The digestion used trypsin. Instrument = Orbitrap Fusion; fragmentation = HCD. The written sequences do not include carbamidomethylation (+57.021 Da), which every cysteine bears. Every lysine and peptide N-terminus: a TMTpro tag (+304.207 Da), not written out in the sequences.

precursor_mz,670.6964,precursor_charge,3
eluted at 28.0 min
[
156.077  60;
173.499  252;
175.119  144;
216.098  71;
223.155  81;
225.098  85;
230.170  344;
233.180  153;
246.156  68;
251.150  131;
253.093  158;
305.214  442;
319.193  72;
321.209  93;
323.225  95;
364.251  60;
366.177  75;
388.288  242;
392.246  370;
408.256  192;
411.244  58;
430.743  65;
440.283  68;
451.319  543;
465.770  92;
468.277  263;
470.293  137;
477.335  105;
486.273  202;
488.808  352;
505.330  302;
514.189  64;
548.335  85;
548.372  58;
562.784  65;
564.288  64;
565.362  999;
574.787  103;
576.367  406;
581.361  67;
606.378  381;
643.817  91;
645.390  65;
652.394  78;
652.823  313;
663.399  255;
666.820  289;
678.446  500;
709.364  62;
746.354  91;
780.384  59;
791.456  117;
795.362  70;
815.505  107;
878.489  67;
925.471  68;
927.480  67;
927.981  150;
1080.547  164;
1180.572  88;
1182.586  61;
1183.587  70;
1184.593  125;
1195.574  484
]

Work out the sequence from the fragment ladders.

Precursor (3+) at m/z 670.6964: neutral mass 2009.067 Da.

Stepping through the y ions from the C-terminus, beginning from water plus a proton (19.018):
y1 451.319: +432.301 = K(+304.21)
y2 565.362: +114.043 = N
y3 678.446: +113.084 = L/I
y4 815.505: +137.059 = H
Interval from the last y ion to the full peptide (MH+): 1194.57 = a gap, left open

b series, read from the N-terminus, beginning at a proton (1.007):
b1 392.246: +391.239 = S with the terminal +304.21
b2 505.330: +113.084 = L/I
b3 576.367: +71.037 = A
b4 663.399: +87.032 = S
b5 791.456: +128.057 = Q
b6 878.489: +87.033 = S
b8 1080.547: +202.058 = possibly A + M, or D + S
b9 1195.574: +115.027 = D

That gives SLASQS<gap 202.058>DHLNK; these steps do not settle the rest. Any L could be I.

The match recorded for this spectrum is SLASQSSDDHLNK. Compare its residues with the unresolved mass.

202.058 Da is SD, whose residues add up to 202.059.
The whole peptide comes to 2009.067 Da, against 2009.067 measured.

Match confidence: confident
Identified fragments:
  565.362 y2
  451.319 y1
  678.446 y3
  1195.574 b9
  305.214 cleaved tag
  576.367 b3
  392.246 b1
  505.330 b2
  666.820 b10 2+
  663.399 b4
  408.256 y4 2+
  1080.547 b8
  253.093 int(DH)
  251.150 int(HL)
  791.456 b5
  815.505 y4
  477.335 a2
  465.770 y5 2+
  225.098 int(DH-CO)
  548.335 y2-NH3
  223.155 int(HL-CO)
  366.177 int(DHL)
  216.098 int(SQ)
  878.489 b6
  645.390 b4-H2O
  364.251 a1
  780.384 b12 2+
  548.372 a3